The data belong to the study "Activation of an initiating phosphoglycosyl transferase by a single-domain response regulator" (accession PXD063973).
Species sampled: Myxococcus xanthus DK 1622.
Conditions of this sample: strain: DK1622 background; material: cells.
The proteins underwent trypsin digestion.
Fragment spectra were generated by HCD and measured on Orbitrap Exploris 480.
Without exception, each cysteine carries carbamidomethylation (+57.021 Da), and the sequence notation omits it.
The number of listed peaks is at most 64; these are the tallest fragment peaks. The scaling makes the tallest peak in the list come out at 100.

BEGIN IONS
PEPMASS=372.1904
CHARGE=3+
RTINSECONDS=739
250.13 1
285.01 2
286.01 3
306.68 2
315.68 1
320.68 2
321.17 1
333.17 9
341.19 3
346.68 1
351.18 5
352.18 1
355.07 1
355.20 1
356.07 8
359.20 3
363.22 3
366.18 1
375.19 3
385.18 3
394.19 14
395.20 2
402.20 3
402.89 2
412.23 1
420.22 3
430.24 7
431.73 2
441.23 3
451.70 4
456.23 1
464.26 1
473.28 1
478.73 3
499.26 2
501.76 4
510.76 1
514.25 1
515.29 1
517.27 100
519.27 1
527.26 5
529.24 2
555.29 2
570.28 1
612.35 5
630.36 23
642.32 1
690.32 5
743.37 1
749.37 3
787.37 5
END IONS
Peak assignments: 366.18 precursor-H2O+++, 385.18 y6-H2O++, 394.19 y6++, 395.20 y3-NH3, 412.23 y3, 451.70 y7++, 527.26 y4, 690.32 y5, 787.37 y6
Best match: VLDPYDQHK (0.99)
Mods: none
Formula: C50H75N13O16
Precursor error: +3.5 ppm
Bond coverage: 5 of 8
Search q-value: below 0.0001
From protein: M23 peptidase domain protein (MXAN_3554, Q1D6H6)
Protein positions: 347-355
Order taken from the database: V1-L2, Q7-K9